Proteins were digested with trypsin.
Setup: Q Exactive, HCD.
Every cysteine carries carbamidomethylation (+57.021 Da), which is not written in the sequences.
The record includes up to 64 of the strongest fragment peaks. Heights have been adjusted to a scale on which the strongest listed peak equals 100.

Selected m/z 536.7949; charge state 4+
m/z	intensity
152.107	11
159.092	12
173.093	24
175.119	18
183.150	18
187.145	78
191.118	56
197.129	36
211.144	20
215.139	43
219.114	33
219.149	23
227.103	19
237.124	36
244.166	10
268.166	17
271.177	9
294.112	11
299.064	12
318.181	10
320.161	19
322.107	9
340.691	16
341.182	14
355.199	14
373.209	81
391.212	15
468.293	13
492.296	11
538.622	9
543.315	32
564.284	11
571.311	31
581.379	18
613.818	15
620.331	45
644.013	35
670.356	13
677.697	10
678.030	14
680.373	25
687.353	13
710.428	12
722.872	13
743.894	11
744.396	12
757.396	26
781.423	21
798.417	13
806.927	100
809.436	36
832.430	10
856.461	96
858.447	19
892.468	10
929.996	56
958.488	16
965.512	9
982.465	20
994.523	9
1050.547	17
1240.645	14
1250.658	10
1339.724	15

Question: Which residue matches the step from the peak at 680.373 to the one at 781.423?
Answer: Gap 101.050: threonine (T), residue mass 101.048.

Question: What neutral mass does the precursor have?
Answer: Multiplying (m/z − 1.00728) by 4 gives a neutral mass of 2143.150 Da.

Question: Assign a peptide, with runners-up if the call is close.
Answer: {"ITAFVVERSFGGVTHGLPEK": "99%"}

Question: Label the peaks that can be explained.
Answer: 173.09 [internal TA], 183.15 [internal LP-CO], 187.15 [a2], 191.12 [internal AF-CO], 197.13 [b2-H2O], 211.14 [internal LP], 215.14 [b2], 219.11 [internal AF], 227.10 [internal PE], 268.17 [b3-H2O], 318.18 [internal AFV], 320.16 [internal TAF], 340.69 [y6^2+], 355.20 [y3-H2O], 373.21 [y3], 391.21 [y7^2+], 543.32 [y5], 571.31 [y11^2+], 620.33 [y17^3+], 644.01 [y18^3+], 677.70 [y19^3+], 678.03 [y19^3+ iso1], 680.37 [y6], 757.40 [y14^2+], 781.42 [y7], 798.42 [y15-NH3^2+], 806.93 [y15^2+], 856.46 [y16^2+], 930.00 [y17^2+], 965.51 [y18^2+]

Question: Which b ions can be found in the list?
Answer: b2.

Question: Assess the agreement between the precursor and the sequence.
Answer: Calculated m/z 536.7929 implies an error of +3.7 ppm.